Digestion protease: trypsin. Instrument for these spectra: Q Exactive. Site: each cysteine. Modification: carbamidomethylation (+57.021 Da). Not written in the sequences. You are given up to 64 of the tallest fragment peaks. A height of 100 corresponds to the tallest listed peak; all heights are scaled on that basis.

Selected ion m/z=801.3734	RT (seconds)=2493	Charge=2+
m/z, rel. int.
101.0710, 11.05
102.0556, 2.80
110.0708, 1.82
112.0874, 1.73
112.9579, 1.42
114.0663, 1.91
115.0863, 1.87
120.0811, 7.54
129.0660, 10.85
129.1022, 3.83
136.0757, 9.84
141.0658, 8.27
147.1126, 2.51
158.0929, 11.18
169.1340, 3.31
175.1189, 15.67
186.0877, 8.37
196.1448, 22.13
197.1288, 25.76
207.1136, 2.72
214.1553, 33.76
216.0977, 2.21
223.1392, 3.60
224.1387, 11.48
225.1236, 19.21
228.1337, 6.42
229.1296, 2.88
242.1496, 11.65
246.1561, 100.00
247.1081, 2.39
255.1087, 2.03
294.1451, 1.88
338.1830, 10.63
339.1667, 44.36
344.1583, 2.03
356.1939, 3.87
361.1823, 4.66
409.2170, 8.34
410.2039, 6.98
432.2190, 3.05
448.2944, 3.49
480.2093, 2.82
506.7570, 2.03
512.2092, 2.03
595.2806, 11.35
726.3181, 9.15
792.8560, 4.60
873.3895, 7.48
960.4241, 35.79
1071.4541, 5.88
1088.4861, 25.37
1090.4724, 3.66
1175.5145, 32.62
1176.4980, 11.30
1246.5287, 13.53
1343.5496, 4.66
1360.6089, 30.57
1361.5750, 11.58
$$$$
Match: QLNASQSFMYADAR
Estimated confidence: near certain
Mods: none
Molecular formula: C68H104N20O23S
Intensity explained: 77%
Bonds covered: 12 of 13
Interpreted peaks: 101.0710 is a1, 112.0874 is imm R-NH3, 120.0811 is imm F, 136.0757 is imm Y, 158.0929 is y1-NH3, 175.1189 is y1, 186.0877 is internal NA, 214.1553 is a2, 216.0977 is internal SQ, 224.1387 is b2-H2O, 225.1236 is b2-NH3, 228.1337 is internal LN, 229.1296 is y2-NH3, 242.1496 is b2, 246.1561 is y2, 338.1830 is b3-H2O, 339.1667 is b3-NH3, 344.1583 is y3-NH3, 356.1939 is b3, 361.1823 is y3, 409.2170 is b4-H2O, 410.2039 is b4-NH3, 432.2190 is y4, 595.2806 is y5, 726.3181 is y6, 792.8560 is precursor-NH3++, 873.3895 is y7, 960.4241 is y8, 1071.4541 is y9-NH3, 1088.4861 is y9, 1175.5145 is y10, 1343.5496 is y12-NH3, 1360.6089 is y12